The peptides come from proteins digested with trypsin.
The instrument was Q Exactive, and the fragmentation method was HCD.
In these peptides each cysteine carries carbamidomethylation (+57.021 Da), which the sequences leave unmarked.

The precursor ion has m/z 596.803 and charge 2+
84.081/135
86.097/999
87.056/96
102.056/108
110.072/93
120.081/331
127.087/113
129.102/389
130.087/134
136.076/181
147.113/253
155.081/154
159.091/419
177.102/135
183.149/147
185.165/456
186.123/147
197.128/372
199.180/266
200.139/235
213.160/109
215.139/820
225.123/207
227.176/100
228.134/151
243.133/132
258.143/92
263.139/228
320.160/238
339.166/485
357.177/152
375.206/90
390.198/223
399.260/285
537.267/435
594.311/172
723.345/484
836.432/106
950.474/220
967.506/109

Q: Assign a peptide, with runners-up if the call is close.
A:
1) EINLWFNEK: very strong

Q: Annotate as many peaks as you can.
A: [(84.08, "imm(K-NH3)"), (86.10, "imm(L/I)"), (87.06, "imm(N)"), (102.06, "a1+"), (120.08, "imm(F)"), (129.10, "y1-H2O+"), (130.09, "y1-NH3+"), (147.11, "y1+"), (159.09, "imm(W)"), (200.14, "int. IN-CO"), (215.14, "a2+"), (225.12, "b2-H2O+"), (228.13, "int. IN"), (243.13, "b2+"), (258.14, "y2-H2O+"), (339.17, "b3-H2O+"), (357.18, "b3+"), (390.20, "y3+"), (537.27, "y4+"), (723.35, "y5+"), (836.43, "y6+"), (950.47, "y7+")]

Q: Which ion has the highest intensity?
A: Assignment for m/z 86.097: imm(L/I), i.e. the immonium ion of leucine or isoleucine.

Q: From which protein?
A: Nucleoside diphosphate kinase (PSYICH_LOCUS7384, A0A9P0CVI2), residues 188 to 196.

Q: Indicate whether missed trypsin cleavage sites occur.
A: No missed cleavages.

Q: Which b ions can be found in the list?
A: b2 and b3.